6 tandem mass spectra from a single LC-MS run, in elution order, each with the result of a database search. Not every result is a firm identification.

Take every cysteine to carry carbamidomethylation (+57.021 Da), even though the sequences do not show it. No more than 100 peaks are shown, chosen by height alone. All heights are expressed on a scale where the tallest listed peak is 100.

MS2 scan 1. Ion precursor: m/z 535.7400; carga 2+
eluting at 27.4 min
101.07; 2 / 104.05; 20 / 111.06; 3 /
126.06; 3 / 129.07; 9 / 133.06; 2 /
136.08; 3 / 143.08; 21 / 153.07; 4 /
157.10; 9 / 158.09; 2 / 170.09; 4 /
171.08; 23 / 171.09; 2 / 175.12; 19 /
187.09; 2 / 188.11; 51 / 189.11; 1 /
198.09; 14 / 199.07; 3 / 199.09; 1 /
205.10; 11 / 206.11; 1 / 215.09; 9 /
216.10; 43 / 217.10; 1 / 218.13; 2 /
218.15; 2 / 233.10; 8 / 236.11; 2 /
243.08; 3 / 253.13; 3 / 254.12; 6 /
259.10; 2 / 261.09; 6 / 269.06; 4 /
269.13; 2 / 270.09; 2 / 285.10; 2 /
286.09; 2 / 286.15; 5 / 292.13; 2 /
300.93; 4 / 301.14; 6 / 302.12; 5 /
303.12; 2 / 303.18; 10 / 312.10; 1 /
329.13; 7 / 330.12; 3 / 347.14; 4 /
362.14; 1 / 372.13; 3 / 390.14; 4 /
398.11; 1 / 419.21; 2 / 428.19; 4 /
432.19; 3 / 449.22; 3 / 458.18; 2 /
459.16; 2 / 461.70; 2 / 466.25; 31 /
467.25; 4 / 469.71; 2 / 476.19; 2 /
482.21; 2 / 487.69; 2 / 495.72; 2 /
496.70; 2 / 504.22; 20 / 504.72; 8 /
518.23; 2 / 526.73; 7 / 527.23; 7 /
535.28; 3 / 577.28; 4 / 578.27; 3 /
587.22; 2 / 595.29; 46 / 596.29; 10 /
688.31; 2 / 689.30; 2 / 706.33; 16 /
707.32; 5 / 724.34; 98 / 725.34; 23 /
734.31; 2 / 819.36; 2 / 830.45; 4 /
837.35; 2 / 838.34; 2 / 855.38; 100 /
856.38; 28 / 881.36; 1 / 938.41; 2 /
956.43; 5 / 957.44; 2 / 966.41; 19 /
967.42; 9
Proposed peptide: NTMEEYQR
Confidence: 0.99
Precursor mass error: +14.5 ppm
Annotation:
ion	m/z
y1	175.12
y2	303.18
y3	466.25
y4	595.29
y5	724.34
y6	855.38
y6^2	428.19
y7	956.43
b2	216.10
b3	347.14
b4	476.19
y1-NH3	158.09
y2-NH3	286.15
y3-NH3	449.22
y4-H2O	577.28
y5-H2O	706.33
y7-H2O	938.41
y7-H2O^2	469.71
b2-H2O	198.09
b2-NH3	199.07
b3-H2O	329.13
b3-NH3	330.12
b4-H2O	458.18
b4-NH3	459.16
b5-H2O	587.22
a2	188.11
precursor-H2O^2	526.73
precursor-NH3^2	527.23
internal TM-CO	205.10
internal TM-H2O	215.09
internal TM	233.10
internal ME-H2O	243.08
internal EE	259.10
internal ME	261.09
internal YQ	292.13
internal TME	362.14
internal MEE-H2O	372.13
internal MEE	390.14
immonium Q	101.07
immonium M	104.05
immonium Y	136.08
a2 13C	189.11
b2-H2O 13C	199.09
internal TM-CO 13C	206.11
b2 13C	217.10
y3 13C	467.25
y4 13C	596.29
y5 13C	725.34
y6 13C	856.38
y7 13C	957.44

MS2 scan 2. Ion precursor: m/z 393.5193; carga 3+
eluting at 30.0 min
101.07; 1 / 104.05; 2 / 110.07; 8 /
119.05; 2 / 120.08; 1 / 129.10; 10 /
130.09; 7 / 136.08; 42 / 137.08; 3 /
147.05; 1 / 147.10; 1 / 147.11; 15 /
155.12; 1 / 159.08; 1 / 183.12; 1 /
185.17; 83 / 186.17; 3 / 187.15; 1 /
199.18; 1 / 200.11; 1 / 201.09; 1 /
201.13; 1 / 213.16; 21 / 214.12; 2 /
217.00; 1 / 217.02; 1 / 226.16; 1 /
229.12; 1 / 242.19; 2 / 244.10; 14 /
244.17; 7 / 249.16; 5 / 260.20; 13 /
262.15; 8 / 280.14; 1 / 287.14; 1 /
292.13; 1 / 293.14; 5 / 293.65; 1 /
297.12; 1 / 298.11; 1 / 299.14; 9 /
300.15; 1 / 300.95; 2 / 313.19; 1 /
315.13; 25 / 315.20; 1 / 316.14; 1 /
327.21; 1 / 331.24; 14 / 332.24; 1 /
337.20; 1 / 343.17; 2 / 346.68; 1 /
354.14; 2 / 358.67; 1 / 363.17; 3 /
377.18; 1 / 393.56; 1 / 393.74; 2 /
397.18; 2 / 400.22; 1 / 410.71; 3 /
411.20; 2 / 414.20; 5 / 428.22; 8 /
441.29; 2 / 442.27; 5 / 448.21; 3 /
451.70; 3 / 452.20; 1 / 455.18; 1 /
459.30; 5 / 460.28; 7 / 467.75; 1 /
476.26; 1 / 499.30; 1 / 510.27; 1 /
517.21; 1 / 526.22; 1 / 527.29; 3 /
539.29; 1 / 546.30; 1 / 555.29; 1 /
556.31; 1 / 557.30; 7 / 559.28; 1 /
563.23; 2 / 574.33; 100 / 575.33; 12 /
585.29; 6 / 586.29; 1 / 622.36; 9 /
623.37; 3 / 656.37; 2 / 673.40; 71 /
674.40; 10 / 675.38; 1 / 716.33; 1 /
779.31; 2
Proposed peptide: YIDAMHADSR
Confidence: 0.90
Precursor mass error: +14.8 ppm
Annotation:
ion	m/z
y2	262.15
y3	377.18
y5	585.29
y5^2	293.14
y6	716.33
y6^2	358.67
y8^2	451.70
a2	249.16
immonium M	104.05
immonium H	110.07
immonium Y	136.08
immonium Y 13C	137.08
y5^2 13C	293.65
y8^2 13C	452.20
y5 13C	586.29

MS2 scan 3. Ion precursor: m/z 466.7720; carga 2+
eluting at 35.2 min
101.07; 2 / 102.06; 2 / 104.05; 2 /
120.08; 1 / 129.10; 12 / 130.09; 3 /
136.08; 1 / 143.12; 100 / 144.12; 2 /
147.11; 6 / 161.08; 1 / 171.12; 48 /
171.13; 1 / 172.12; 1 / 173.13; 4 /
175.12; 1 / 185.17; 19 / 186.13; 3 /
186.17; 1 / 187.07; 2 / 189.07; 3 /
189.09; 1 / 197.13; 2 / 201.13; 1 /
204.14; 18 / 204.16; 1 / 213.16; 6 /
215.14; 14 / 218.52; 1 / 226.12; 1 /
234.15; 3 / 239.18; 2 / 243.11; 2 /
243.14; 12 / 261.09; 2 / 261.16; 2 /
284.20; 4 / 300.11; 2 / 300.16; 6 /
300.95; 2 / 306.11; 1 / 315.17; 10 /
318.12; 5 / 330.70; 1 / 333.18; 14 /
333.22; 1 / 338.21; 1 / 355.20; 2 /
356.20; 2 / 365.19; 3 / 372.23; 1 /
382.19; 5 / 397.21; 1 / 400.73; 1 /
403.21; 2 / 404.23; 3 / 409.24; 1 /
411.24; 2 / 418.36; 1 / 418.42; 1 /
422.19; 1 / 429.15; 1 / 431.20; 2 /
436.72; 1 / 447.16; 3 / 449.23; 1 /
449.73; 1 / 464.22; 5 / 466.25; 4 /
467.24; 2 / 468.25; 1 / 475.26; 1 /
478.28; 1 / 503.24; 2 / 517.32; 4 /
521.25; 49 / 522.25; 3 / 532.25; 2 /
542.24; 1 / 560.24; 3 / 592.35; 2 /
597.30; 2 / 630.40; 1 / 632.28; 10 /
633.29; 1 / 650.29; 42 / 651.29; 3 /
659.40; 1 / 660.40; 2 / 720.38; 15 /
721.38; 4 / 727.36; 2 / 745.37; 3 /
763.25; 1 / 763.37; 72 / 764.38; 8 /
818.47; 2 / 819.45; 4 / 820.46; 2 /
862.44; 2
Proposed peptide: IVGGQIMSK
Confidence: 0.80
Runners-up: IVGGQLMSK 0.10
The I/L forms fit the peaks equally well.
Annotation under the best match:
ion	m/z
y1	147.11
y2	234.15
y3	365.19
y4	478.28
y7	720.38
y8	819.45
b2	213.16
y1-H2O	129.10
y1-NH3	130.09
a2	185.17
immonium Q	101.07
immonium M	104.05
a2 13C	186.17
y7 13C	721.38
y8 13C	820.46
Likely co-fragmented peptide: AVLEGMEGK [z=2] - b2 171.12, y2 204.14, b3 284.20, y3 333.18, y4 464.22, y5 521.25, y6 650.29, y7 763.37, y8 862.44

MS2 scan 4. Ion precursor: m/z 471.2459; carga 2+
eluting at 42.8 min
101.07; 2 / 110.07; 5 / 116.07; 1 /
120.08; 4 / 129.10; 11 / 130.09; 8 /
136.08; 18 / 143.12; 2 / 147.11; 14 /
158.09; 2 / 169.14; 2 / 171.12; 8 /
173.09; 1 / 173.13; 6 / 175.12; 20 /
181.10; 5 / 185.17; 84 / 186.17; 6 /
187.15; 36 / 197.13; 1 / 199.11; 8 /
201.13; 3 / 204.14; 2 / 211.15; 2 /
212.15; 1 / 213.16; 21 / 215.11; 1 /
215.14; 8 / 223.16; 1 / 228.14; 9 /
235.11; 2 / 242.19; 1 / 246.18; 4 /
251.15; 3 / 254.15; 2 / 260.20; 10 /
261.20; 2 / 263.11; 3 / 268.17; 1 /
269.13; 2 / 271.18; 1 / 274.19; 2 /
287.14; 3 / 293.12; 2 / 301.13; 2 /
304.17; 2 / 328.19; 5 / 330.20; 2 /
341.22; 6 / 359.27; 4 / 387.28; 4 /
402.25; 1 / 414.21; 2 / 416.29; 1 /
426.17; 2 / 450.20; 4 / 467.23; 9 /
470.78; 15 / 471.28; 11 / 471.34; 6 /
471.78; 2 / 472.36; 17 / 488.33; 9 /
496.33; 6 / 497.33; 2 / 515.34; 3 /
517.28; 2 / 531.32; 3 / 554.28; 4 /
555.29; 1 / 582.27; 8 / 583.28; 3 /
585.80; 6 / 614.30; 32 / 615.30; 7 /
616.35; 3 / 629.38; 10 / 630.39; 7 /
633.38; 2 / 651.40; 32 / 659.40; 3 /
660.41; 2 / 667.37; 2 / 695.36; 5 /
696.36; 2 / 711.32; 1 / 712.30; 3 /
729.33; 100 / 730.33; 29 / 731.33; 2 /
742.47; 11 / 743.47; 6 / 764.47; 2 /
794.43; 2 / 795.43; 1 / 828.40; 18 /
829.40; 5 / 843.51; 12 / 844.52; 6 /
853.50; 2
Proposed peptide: LVDFYER
Confidence: 0.99
Precursor mass error: +12.5 ppm
Annotation:
ion	m/z
y1	175.12
y2	304.17
y3	467.23
y4	614.30
y5	729.33
y6	828.40
b2	213.16
b3	328.19
y1-NH3	158.09
y2-NH3	287.14
y3-NH3	450.20
y5-H2O	711.32
y5-NH3	712.30
a2	185.17
internal VD	215.11
internal DF-CO	235.11
internal DF	263.11
internal YE	293.12
internal DFY	426.17
immonium F	120.08
immonium Y	136.08
a2 13C	186.17
y4 13C	615.30
y5 13C	730.33
y5 13C2	731.33
y6 13C	829.40
Likely co-fragmented peptide: PTINQLVR [z=2] - b2 199.11, y2 274.19, y3 387.28, y4 515.34, y5 629.38, y6 742.47, y7 843.51

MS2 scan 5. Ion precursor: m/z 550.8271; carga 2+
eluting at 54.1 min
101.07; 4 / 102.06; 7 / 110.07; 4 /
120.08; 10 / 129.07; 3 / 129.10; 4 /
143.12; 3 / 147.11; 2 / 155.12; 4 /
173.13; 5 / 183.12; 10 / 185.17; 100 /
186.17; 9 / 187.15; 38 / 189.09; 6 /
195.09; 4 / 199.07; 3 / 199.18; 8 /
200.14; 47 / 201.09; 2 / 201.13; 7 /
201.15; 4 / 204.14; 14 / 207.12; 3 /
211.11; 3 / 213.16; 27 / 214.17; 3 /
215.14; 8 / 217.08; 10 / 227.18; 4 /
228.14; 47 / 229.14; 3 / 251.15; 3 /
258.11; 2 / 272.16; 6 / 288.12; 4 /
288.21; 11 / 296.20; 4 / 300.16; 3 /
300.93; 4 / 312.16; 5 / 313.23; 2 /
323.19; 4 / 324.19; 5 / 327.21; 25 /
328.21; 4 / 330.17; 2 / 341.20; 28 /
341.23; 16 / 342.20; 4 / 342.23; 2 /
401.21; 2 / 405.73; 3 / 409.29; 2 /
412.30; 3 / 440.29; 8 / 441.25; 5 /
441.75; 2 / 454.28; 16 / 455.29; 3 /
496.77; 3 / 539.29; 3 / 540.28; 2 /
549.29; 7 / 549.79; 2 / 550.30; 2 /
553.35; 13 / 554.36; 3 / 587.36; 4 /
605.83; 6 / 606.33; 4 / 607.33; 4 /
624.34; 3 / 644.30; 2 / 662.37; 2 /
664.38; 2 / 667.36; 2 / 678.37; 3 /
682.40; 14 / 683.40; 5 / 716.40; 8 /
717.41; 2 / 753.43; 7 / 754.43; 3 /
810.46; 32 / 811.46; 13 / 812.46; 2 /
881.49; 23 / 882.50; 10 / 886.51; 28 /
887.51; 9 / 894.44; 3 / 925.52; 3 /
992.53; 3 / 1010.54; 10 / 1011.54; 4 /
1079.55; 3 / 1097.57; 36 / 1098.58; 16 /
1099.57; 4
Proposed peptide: TIGIELADLR
Confidence: 0.90
Precursor mass error: +14.5 ppm
Annotation:
ion	m/z
y2	288.21
y5	587.36
y6	716.40
y8	886.51
b2	215.14
b3	272.16
a2	187.15
immonium E	102.06
y6 13C	717.41
y8 13C	887.51
Likely co-fragmented peptide: VINLLSEAGAEVIHGK [z=3] - y1 147.11, y2 204.14, b2 213.16, b3 327.21, y3 341.20, b4 440.29, y4 454.28, y5 553.35, y6 682.40, y7 753.43, y8 810.46, y9 881.49, y10 1010.54, y11 1097.57

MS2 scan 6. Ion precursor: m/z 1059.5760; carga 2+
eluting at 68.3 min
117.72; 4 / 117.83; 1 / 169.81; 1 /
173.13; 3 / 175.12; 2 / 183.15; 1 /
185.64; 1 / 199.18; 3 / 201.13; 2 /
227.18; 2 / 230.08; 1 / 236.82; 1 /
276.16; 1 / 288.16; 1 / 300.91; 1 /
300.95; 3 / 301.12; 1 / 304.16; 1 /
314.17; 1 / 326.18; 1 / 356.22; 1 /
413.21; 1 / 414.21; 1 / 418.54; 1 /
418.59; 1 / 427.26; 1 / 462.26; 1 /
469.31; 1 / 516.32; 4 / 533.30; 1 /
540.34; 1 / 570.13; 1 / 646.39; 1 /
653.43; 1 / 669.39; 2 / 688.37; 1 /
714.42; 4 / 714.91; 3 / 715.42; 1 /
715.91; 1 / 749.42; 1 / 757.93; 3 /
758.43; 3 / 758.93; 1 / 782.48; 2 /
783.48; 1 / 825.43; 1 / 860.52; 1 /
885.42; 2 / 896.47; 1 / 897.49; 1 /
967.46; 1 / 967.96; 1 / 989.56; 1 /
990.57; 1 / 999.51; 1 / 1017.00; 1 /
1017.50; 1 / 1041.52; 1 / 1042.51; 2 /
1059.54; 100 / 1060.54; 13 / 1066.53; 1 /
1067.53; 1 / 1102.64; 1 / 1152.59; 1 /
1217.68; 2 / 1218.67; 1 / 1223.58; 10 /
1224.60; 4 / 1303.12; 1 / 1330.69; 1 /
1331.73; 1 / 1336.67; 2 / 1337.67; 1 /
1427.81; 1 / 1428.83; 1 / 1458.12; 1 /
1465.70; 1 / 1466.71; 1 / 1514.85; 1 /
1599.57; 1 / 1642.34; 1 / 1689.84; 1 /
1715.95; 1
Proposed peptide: LLLEALEIPYEIDSNMVR
Confidence: 0.90
Precursor mass error: +14.0 ppm
Annotation:
ion	m/z
y1	175.12
y10	1223.58
y11	1336.67
y12	1465.70
y14^2	825.43
b2	227.18
b4	469.31
b5	540.34
b6	653.43
b7	782.48
a2	199.18
internal LEA	314.17
internal LLE	356.22
internal LLEA	427.26
b7 13C	783.48
y10 13C	1224.60
y11 13C	1337.67
y12 13C	1466.71

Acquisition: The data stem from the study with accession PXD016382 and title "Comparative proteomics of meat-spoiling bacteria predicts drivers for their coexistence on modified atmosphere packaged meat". Conditions of this sample: material: bacterial cells; medium: meat simulation medium; time: exponential growth phase. Protein digestion was performed with trypsin. Instrument: Q Exactive HF-X, HCD.